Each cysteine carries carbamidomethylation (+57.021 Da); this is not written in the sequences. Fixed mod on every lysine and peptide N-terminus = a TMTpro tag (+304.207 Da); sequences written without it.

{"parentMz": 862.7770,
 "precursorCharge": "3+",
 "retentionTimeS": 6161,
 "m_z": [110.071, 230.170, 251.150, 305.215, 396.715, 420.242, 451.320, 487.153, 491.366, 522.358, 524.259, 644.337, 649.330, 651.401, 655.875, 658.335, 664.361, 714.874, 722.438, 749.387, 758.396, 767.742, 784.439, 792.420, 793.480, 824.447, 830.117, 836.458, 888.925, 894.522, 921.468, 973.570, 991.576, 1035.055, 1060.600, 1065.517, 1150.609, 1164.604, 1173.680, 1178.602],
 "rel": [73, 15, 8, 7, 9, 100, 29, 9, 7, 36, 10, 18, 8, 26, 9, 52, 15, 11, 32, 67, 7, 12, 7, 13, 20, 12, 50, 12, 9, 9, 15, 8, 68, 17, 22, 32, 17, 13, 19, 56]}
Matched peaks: y1 (451.320), y2 (522.358), y3 (651.401), y4 (722.438), y5 (793.480), y6 (894.522), y7 (991.576), b1 (420.242), b3 (664.361), b4 (792.420), b5 (921.468), b7 (1065.517), b8 (1178.602), b9^2 (658.335), b10^2 (714.874), y7-18 (973.570), y8-98 (1060.600), y9-98 (1173.680), y10-98^2 (655.875), y13-98^2 (784.439), y17-98^2 (1035.055), b9-18^2 (649.330), b11-98^2 (749.387), a8 (1150.609), precursor-98^3 (830.117), int. LH (251.150), imm. H (110.071), intact tag (305.215)
Match: DPFQESGLHLS[Phospho]PTAAEAK 0.99
Mods: phosphorylation on S11
Elemental formula: C99[13C]14H179N24[15N]4O38P
Monoisotopic mass: 2585.3024 Da
Precursor error: +2.6 ppm
Share of listed intensity explained: 86%
Bonds covered: 15 of 17
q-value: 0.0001
From protein: Na(+)/H(+) exchange regulatory cofactor NHE-RF2 (Nherf2, Q9JHL1)
Position in protein: 293-310
Organism: Mus musculus
Observed mass: 2585.309 Da

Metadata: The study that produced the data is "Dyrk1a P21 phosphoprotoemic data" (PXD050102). Species sampled: Mus musculus. Sample details: material: whole brain; time: postnatal day 21; extract: phosphopeptide immunoaffinity enrichment. The enzyme used for digestion was trypsin. The measurements used Orbitrap Fusion as the mass spectrometer and HCD for fragmentation.